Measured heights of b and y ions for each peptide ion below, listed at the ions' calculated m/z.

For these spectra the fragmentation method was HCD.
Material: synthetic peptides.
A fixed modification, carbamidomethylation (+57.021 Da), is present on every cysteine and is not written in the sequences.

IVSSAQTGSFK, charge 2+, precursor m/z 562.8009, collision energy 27
213.16	34.01 b2+
300.19	4.00 b3+
438.23	2.00 y4+
456.72	3.00 y9++
506.26	2.00 y10++
539.28	3.00 y5+
667.34	5.00 y6+
738.38	6.00 y7+
825.41	9.00 y8+
912.44	100.00 y9+
1011.51	7.00 y10+

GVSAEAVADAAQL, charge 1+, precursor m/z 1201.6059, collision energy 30
244.13	7.00 b3+
260.16	21.00 y2+
315.17	21.00 b4+
444.21	16.00 b5+
515.25	100.00 b6+
588.30	8.00 y6+
614.31	58.98 b7+
685.35	26.00 b8+
800.38	26.00 b9+
871.42	34.01 b10+
942.45	18.01 b11+

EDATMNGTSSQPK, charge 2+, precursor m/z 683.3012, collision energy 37
147.11	11.00 y1+
244.17	100.00 y2+
245.08	52.00 b2+
316.11	23.00 b3+
372.22	8.00 y3+
417.16	8.00 b4+
459.26	16.00 y4+
546.29	28.00 y5+
647.34	15.00 y6+
704.36	50.98 y7+
818.40	74.02 y8+
949.44	37.01 y9+
1050.49	20.00 y10+
1121.53	4.00 y11+

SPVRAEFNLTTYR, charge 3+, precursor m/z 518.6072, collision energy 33
175.12	14.00 y1+
185.09	7.00 b2+
220.12	1.00 y3++
284.16	3.00 b3+
320.67	7.00 b6++
338.18	13.00 y2+
394.21	3.00 b7++
439.23	60.01 y3+
451.23	7.00 b8++
507.77	2.00 b9++
511.30	3.00 b5+
522.26	4.00 y8++
540.28	100.00 y4+
635.83	3.00 y10++
640.34	39.99 b6+
653.36	31.01 y5+
685.36	17.00 y11++
733.89	8.00 y12++
767.40	14.00 y6+
787.41	30.00 b7+
901.45	54.98 b8+
914.47	2.00 y7+
1014.54	4.00 b9+

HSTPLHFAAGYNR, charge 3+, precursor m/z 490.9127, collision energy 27
175.12	5.00 y1+
225.10	14.00 b2+
289.16	2.00 y2+
326.15	6.00 b3+
337.17	100.00 b6++
399.70	3.00 y7++
410.71	38.99 b7++
446.23	27.00 b8++
452.23	4.00 y3+
468.23	28.00 y8++
481.75	12.00 b9++
509.25	26.00 y4+
510.26	10.00 b10++
524.77	1.00 y9++
536.28	68.99 b5+
573.30	17.00 y10++
580.28	56.98 y5+
623.82	17.00 y11++
648.81	1.00 b12++
651.32	87.01 y6+
667.34	21.00 y12++
673.34	13.00 b6+
798.39	72.02 y7+
935.45	6.00 y8+
1048.53	1.00 y9+
1145.59	1.00 y10+

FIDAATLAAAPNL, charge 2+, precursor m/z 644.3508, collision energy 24
132.10	5.00 y1+
246.14	7.00 y2+
261.16	5.00 b2+
343.20	100.00 y3+
376.19	4.00 b3+
414.23	20.00 y4+
447.22	3.00 b4+
485.27	5.00 y5+
518.26	5.00 b5+
556.31	13.00 y6+
619.31	8.00 b6+
669.39	4.00 y7+
732.39	7.00 b7+
770.44	3.00 y8+
803.43	7.00 b8+
874.47	10.00 b9+
945.50	12.00 b10+
1156.60	1.00 b12+

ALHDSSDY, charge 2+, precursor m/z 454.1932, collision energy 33
182.08	100.00 y1+
185.13	1.00 b2+
297.11	14.00 y2+
322.19	47.00 b3+
437.21	31.01 b4+
524.25	16.00 b5+
611.28	10.00 b6+
726.31	42.99 b7+

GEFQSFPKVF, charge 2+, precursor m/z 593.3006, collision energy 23
166.09	54.98 y1+
187.07	26.00 b2+
265.15	18.99 y2+
334.14	26.00 b3+
393.25	13.00 y3+
426.73	13.00 y7++
461.23	10.00 b8++
462.20	18.01 b4+
490.30	100.00 y4+
500.27	85.01 y8++
510.76	23.00 b9++
549.23	16.00 b5+
564.79	2.00 y9++
637.37	31.01 y5+
696.30	25.00 b6+
724.40	72.02 y6+
793.35	3.00 b7+
852.46	20.00 y7+
921.45	11.00 b8+
999.53	14.00 y8+
1020.51	34.01 b9+

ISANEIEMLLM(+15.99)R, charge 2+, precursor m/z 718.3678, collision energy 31
175.12	10.00 y1+
201.12	22.00 b2+
272.16	2.00 b3+
322.15	14.00 y2+
386.20	7.00 b4+
435.24	25.00 y3+
515.25	22.00 b5+
548.32	24.00 y4+
582.79	1.00 y9++
628.33	4.00 b6+
679.36	40.99 y5+
757.37	2.00 b7+
808.41	100.00 y6+
888.41	3.00 b8+
921.49	60.99 y7+
1050.53	23.00 y8+
1164.58	20.00 y9+
1235.61	15.00 y10+
1322.64	15.00 y11+

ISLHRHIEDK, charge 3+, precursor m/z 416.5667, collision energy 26
147.11	9.00 y1+
201.12	7.00 b2+
262.14	12.00 y2+
372.72	3.00 b6++
391.18	4.00 y3+
399.22	4.00 y6++
467.75	22.00 y7++
493.78	5.00 b8++
504.27	6.00 y4+
524.29	29.00 y8++
551.29	11.00 b9++
567.80	100.00 y9++
641.33	2.00 y5+
744.43	5.00 b6+
797.43	2.00 y6+
934.49	1.00 y7+

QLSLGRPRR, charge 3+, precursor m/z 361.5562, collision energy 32
175.12	100.00 y1+
214.64	6.10 y3++
242.15	2.44 b2+
321.20	17.08 y5++
377.74	13.42 y6++
421.26	70.75 y7++
428.27	10.97 y3+
454.77	2.44 b8++
477.80	13.42 y8++